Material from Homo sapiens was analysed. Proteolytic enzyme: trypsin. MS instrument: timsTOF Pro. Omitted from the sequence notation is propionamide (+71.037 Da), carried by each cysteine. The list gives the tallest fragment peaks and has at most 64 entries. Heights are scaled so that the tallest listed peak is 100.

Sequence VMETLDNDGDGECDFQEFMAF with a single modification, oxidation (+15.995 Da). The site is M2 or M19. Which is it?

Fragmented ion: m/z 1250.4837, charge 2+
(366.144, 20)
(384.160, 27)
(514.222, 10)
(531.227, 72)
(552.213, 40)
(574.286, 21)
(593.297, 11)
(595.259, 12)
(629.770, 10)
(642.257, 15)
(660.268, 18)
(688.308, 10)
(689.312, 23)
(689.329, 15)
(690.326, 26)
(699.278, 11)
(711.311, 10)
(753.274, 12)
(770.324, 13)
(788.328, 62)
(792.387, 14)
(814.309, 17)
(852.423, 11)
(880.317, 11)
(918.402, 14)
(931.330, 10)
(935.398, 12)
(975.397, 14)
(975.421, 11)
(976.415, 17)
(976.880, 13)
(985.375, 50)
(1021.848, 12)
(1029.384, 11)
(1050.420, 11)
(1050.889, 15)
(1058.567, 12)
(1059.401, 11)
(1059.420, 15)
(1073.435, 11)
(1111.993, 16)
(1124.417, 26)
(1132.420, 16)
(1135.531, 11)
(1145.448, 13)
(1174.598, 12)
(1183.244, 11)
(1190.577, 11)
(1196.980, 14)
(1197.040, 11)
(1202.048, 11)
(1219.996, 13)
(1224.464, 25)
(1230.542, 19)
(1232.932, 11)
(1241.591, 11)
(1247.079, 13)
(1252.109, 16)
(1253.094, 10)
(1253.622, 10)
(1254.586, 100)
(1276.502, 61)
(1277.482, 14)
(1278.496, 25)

The evidence from y(4) at 531.227, y(6) at 788.328 and b(12) at 1276.502 fits M19 and not M2. The modified site is M19, giving VMETLDNDGDGECDFQEFM(+15.99)AF.

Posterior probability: 99%
Fragment ions: {"384.160": "y(3)", "531.227": "y(4)", "660.268": "y(5)", "788.328": "y(6)", "935.398": "y(7)", "1050.420": "y(8)", "1224.464": "y(9)", "574.286": "b(5)", "689.312": "b(6)", "918.402": "b(8)", "975.397": "b(9)", "1276.502": "b(12)", "642.257": "y(5)-H2O", "770.324": "y(6)-H2O", "552.213": "int. QEFM(+15.99)"}